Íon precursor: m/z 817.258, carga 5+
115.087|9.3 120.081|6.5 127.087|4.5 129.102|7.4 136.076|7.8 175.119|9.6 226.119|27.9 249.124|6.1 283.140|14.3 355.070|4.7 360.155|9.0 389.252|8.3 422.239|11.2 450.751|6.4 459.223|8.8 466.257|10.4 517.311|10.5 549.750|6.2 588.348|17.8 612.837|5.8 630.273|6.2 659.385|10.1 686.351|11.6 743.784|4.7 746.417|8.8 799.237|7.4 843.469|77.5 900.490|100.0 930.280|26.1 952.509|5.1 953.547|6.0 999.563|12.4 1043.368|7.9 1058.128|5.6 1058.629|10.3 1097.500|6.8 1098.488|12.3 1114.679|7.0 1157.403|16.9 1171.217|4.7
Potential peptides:
1) AFKHPSIRNPVSLVVTRLVILGSGEEGPQVGPSAAQTLR as its M+1 isotope 85%
2) something else 15%
Modifications: none
Share of listed intensity explained: 68%
Cleavages seen: 13 of 38
From protein: A disintegrin and metalloproteinase with thrombospondin motifs 4 (ADAMTS4, O75173)
Organism: Homo sapiens
Precursor neutral mass: 4081.254 Da (M+1 peak)
Residues whose order the peaks leave open: A1-V19, G22-G27, P28-Q29, T37-L38
Fragment ions:
- imm. F, 120.081
- y1, 175.119
- int(PQ), 226.119
- int(GPQ), 283.140
- y3, 389.252
- y8²⁺, 422.239
- y9²⁺, 450.751
- b4-H2O, 466.257
- y4, 517.311
- y5, 588.348
- y12²⁺, 612.837
- y6, 659.385
- y7, 746.417
- y8, 843.469
- y9, 900.490
- y10, 999.563
- b19²⁺, 1058.128
- b19²⁺ iso1, 1058.629
- b20²⁺, 1114.679
- b21²⁺, 1171.217

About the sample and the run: Sample from Homo sapiens. Proteins were cut into peptides with trypsin. Method used for fragmentation: HCD.